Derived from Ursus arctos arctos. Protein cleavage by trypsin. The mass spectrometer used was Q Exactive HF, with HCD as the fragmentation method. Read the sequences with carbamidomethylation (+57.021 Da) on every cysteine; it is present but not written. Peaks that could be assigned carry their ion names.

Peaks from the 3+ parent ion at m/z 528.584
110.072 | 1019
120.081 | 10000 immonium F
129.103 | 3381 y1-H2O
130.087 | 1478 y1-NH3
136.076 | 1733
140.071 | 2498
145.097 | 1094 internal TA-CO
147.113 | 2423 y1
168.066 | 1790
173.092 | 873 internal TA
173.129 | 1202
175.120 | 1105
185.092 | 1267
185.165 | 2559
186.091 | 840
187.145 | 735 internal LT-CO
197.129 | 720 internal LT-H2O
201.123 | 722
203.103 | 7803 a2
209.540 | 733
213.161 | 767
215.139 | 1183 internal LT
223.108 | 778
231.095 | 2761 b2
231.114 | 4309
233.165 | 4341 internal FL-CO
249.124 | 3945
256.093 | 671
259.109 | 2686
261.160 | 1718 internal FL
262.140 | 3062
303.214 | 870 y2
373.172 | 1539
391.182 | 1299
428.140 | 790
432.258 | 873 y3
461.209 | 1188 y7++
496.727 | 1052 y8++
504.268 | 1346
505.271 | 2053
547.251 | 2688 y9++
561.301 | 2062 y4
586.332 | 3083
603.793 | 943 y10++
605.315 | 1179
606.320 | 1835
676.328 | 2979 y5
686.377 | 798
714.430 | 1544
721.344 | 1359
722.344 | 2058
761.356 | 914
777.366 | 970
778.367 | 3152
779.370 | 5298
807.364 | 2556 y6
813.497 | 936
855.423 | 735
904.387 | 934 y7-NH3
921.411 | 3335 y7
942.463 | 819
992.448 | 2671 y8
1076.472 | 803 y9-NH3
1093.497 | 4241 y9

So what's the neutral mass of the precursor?
The m/z less the proton mass (1.00728), all multiplied by 3, is 1582.730 Da.

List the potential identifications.
TEFLTANMDEERK
Confidence: confident